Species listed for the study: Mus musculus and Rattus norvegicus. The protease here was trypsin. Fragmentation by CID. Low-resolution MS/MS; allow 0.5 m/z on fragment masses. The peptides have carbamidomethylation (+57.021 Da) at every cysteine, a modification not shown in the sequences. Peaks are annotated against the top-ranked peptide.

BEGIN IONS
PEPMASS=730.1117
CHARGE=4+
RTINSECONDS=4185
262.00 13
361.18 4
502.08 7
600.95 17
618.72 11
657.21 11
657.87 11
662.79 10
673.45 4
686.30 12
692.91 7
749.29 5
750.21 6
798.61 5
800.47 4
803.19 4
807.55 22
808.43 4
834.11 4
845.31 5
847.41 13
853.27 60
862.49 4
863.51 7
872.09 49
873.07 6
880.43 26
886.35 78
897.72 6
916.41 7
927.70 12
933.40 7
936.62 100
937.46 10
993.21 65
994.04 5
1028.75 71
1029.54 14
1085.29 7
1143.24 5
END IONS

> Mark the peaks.
262.00 (b2), 361.18 (b3), 600.95 (y10(2+)), 662.79 (y17(3+)), 673.45 (y5), 686.30 (y18(3+)), 692.91 (y12(2+)), 749.29 (b7), 750.21 (y13(2+)), 798.61 (y14-H2O(2+)), 800.47 (y21(3+)), 803.19 (b15(2+)), 807.55 (y14(2+)), 845.31 (b8-NH3), 853.27 (y23(3+)), 862.49 (b8), 872.09 (y15(2+)), 886.35 (y24(3+)), 927.70 (y16-H2O(2+)), 933.40 (b9), 936.62 (y16(2+)), 993.21 (y17(2+)), 1028.75 (y18(2+)), 1085.29 (y19(2+))

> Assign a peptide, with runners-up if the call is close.
FNVGTDDIAIEES(+27.99)NAIINDGKYHVVR
How sure: 85%